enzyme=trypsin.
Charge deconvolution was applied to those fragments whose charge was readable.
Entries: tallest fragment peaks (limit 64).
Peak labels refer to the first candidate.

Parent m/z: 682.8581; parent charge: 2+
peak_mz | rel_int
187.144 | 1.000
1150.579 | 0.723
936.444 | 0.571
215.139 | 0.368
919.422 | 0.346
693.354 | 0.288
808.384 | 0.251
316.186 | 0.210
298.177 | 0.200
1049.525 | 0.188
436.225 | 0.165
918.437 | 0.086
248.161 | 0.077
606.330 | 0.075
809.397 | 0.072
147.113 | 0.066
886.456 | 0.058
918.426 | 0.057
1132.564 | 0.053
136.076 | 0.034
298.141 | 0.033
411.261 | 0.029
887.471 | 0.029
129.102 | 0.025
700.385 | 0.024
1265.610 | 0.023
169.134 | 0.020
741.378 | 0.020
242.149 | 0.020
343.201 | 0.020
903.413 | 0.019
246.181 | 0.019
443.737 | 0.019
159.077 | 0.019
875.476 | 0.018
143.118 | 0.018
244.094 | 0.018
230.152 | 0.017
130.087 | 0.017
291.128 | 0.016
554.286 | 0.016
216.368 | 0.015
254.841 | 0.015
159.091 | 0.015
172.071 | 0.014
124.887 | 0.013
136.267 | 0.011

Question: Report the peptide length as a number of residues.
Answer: It contains 13 residues.

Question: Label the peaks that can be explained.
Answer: y1-18 (129.102), y1-17 (130.087), y1 (147.113), a2 (187.144), b2 (215.139), y2-18 (230.152), int IQ (242.149), int QD (244.094), y2 (248.161), b3-18 (298.177), b3 (316.186), b4-18 (411.261), y4 (436.225), y6 (606.330), y7 (693.354), b7-18 (741.378), y8 (808.384), y9-18 (918.437), y9-17 (919.422), y9 (936.444), y10 (1049.525), y11-18 (1132.564), y11 (1150.579)

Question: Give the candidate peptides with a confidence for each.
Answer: {"TITIQDSGIGMTK": "almost certain"}

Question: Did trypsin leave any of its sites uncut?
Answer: No missed cleavages.

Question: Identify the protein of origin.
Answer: Heat shock protein 75 kDa, mitochondrial (LOC113508241, A0A7E5X1F1, Trichoplusia ni), residues 146 to 158.

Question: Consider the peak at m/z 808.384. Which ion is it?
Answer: m/z 808.384 is labelled y8, which refers to the last 8 residues (DSGIGMTK), charge 1+.

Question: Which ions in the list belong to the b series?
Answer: b2 and b3.